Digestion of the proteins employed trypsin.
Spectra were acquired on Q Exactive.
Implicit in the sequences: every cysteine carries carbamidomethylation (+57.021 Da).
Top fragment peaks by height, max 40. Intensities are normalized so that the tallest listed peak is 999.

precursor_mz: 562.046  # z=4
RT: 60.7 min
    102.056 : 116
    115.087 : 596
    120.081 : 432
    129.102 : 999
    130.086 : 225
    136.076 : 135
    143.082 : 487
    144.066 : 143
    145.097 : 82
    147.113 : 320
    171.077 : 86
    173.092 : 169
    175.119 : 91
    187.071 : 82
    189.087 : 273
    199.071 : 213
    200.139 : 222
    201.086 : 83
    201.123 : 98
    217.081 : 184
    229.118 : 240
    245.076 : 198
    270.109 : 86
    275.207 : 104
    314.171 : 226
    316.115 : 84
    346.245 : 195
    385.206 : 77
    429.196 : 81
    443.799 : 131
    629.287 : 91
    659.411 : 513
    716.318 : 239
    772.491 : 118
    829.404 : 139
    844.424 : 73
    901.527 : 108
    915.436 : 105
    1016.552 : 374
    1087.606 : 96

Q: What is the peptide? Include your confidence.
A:
1) AAADKGDSLLDTADEIAEIAKK [0.99]

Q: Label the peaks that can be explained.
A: {"y(1)+": 147.11, "y(2)+": 275.21, "y(3)+": 346.25, "y(6)+": 659.41, "y(7)+": 772.49, "y(8)+": 901.53, "y(9)+": 1016.55, "y(10)+": 1087.61, "b(2)+": 143.08, "b(7)+": 629.29, "b(8)+": 716.32, "b(9)+": 829.40, "y(1)-H2O+": 129.10, "y(1)-NH3+": 130.09, "a(2)+": 115.09, "internal TA-CO": 145.10, "internal TA": 173.09, "internal AD": 187.07, "internal DT-CO": 189.09, "internal DT-H2O": 199.07, "internal AK": 200.14, "internal AE": 201.09, "internal SL": 201.12, "internal DT": 217.08, "internal LD": 229.12, "internal DE": 245.08, "internal EIA": 314.17, "internal ADE": 316.12, "internal AEIA": 385.21, "internal ADEI": 429.20, "E immonium": 102.06}